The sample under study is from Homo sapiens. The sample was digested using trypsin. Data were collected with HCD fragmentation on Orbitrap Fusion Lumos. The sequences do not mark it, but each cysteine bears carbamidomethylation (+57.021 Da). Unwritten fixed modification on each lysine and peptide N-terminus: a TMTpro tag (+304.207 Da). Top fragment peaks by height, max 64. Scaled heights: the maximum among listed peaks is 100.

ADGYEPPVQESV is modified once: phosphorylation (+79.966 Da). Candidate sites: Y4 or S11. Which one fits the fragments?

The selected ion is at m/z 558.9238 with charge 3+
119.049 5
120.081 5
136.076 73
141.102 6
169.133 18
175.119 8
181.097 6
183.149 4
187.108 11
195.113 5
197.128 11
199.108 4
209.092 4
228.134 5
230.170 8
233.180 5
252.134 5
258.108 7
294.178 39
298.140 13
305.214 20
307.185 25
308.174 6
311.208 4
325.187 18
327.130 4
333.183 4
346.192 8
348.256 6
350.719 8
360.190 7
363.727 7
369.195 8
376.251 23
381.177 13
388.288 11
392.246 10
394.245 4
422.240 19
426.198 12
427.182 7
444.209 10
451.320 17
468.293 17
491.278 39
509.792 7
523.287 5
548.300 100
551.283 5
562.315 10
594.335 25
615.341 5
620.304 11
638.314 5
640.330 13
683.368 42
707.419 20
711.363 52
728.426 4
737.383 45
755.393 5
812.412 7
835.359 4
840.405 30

Localization to S11 is in line with b4 at 711.363, y7 at 835.359 and b5 at 840.405; localization to Y4 is not. The modification resides on S11; written in full, ADGYEPPVQES(ph)V.

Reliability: 99%
Marked peaks: 136.076 immonium Y, 169.133 internal PV-CO, 187.108 y2-H3PO4, 195.113 internal PP, 197.128 internal PV, 228.134 internal VQ, 258.108 internal QE, 305.214 intact tag, 325.187 internal PVQ, 348.256 a1, 376.251 b1, 422.240 internal PPVQ, 444.209 y4-H3PO4, 491.278 b2, 548.300 b3, 551.283 internal PPVQE, 640.330 y6-H3PO4, 683.368 a4, 711.363 b4, 737.383 y7-H3PO4, 812.412 a5, 835.359 y7, 840.405 b5